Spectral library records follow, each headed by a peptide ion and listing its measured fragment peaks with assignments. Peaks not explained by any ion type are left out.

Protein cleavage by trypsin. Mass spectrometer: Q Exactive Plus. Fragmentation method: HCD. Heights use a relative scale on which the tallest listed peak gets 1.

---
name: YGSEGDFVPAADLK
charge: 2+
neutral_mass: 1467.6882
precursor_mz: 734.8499
mz: [958.488, 614.346, 136.075, 129.102, 147.112, 120.080, 130.085, 260.195, 355.159, 1032.535, 221.090, 201.122, 268.163, 713.420, 217.080, 102.055, 189.086, 860.491, 199.070, 308.123, 240.133, 290.111, 375.223, 975.506, 197.127, 468.240, 187.071, 446.258, 229.118, 479.747, 159.076, 143.081, 169.096, 193.096]
intensity: [1.00, 0.70, 0.59, 0.51, 0.33, 0.28, 0.21, 0.20, 0.19, 0.17, 0.17, 0.16, 0.13, 0.13, 0.12, 0.11, 0.10, 0.09, 0.08, 0.08, 0.08, 0.07, 0.07, 0.07, 0.07, 0.07, 0.07, 0.07, 0.07, 0.06, 0.06, 0.06, 0.05, 0.05]
ann: ["y(9)-NH3", "y(6)", "imm. Y", "y(1)-H2O", "y(1)", "imm. F", "y(1)-NH3", "y(2)", "internal-PAAD", "y(10)", "b(2)", "internal-DL-CO", "internal-VPA", "y(7)", "internal-SE", "imm. E", "internal-SE-CO", "y(8)", "internal-SE-H2O", "b(3)", "internal-PAA", "b(3)-H2O", "y(3)", "y(9)", "internal-VP", "internal-PAADL", "internal-EG", "y(4)", "internal-DL", "y(9)-NH3++", "internal-EG-CO", "internal-AA", "internal-PA", "a(2)"]
Posterior probability: 99%

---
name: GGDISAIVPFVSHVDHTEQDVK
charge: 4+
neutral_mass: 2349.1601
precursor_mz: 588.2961
mz: [819.394, 272.158, 230.076, 971.435, 246.180, 856.406, 315.164, 667.353, 546.599, 810.386, 1070.507, 1294.595, 568.284, 719.346, 770.869, 869.428, 343.159, 868.926, 1207.565, 344.197, 647.794, 254.147, 489.263]
intensity: [1.00, 0.79, 0.73, 0.53, 0.53, 0.46, 0.42, 0.34, 0.26, 0.26, 0.22, 0.21, 0.19, 0.18, 0.17, 0.16, 0.14, 0.14, 0.14, 0.13, 0.12, 0.12, 0.12]
ann: ["y(14)++", "internal-ISA", "b(3)", "y(8)", "y(2)", "y(7)", "a(4)", "internal-PFVSHV", "y(14)+++", "y(14)-H2O++", "y(9)", "y(11)", "internal-PFVSH", "y(6)", "y(13)++", "y(15)++ 13C", "b(4)", "y(15)++", "y(10)", "internal-VPF", "y(11)++", "internal-ISA-H2O", "y(4)"]
Posterior probability: 99%

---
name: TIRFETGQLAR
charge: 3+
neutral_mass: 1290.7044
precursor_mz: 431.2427
mz: [187.143, 120.080, 359.237, 175.118, 544.317, 246.154, 647.348, 539.290, 101.071, 487.296, 102.055, 530.778, 470.269, 197.127, 527.290, 595.832, 619.353, 461.245, 518.308, 186.086, 371.239, 805.414, 215.137, 645.363, 158.091, 112.086, 530.284, 629.337, 433.215, 229.131, 159.076, 186.122]
intensity: [1.00, 0.95, 0.78, 0.74, 0.56, 0.51, 0.41, 0.40, 0.38, 0.33, 0.28, 0.27, 0.26, 0.23, 0.22, 0.22, 0.21, 0.20, 0.19, 0.18, 0.17, 0.17, 0.16, 0.16, 0.15, 0.13, 0.13, 0.13, 0.11, 0.11, 0.11, 0.10]
ann: ["a(2)", "imm. F", "y(3)", "y(1)", "y(5)", "y(2)", "b(5)", "y(9)++", "imm. Q", "y(4)", "imm. E", "y(9)-NH3++", "y(4)-NH3", "b(2)-H2O", "y(5)-NH3", "y(10)++", "a(5)", "y(8)++", "b(4)", "internal-GQ", "b(3)", "b(7)", "b(2)", "y(6)", "y(1)-NH3", "imm. R-NH3", "y(9)-H2O++", "b(5)-H2O", "internal-RFE", "y(2)-NH3", "internal-TG", "b(3)++"]
Posterior probability: 99%